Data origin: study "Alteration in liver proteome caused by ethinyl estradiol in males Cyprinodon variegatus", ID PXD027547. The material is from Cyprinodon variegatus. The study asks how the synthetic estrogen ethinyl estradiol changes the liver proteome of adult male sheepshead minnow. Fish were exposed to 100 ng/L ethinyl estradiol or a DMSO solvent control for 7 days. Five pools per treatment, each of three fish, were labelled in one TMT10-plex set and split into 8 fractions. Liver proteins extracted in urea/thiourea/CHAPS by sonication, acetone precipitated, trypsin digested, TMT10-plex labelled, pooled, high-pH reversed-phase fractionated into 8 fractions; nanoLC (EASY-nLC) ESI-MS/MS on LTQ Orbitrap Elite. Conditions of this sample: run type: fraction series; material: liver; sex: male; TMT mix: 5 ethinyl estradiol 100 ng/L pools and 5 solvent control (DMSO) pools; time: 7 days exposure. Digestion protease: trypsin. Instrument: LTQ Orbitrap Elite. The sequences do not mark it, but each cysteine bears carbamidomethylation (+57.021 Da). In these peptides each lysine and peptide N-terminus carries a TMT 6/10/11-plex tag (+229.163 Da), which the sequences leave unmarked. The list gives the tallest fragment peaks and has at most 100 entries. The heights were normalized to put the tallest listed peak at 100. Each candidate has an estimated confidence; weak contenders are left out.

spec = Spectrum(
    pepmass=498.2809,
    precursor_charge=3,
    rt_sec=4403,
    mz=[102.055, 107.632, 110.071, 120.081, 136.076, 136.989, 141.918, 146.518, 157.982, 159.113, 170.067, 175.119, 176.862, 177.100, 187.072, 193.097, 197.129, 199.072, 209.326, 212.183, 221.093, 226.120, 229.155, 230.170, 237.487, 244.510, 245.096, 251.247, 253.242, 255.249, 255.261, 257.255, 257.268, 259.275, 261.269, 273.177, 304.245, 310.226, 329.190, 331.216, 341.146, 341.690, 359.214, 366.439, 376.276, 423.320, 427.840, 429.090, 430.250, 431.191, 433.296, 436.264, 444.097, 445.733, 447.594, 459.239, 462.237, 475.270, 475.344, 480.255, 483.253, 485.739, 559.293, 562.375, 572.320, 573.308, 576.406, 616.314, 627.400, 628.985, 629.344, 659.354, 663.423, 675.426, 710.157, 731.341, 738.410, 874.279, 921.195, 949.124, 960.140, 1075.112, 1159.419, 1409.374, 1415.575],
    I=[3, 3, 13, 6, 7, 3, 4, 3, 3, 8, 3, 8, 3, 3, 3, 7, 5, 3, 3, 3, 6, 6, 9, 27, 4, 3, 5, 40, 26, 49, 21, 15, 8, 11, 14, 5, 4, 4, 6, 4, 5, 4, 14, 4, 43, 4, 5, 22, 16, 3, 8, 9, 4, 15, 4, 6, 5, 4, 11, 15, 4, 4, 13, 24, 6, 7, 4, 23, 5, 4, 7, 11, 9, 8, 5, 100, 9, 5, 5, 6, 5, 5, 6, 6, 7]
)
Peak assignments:
- 376.276: y1
- 475.344: y2
- 562.375: y3
- 663.423: y4
- 359.214: b1
- 430.250: b2
- 559.293: b3
- 616.314: b4
- 731.341: b5
- 273.177: y3-NH3^2
- 331.216: a1
- 102.055: imm. E
- 230.170: tag ion
Top hit: EAEGDVTSVK
Chance of being right: 0.99
Alternative assignments: none in contention
Modified residues: only the fixed ones; Molecular formula: C58[13C]8H111N13[15N]2O23; Calculated mass: 1491.8186 Da; Mass error: +1.5 ppm; Bond coverage: 9 of 9; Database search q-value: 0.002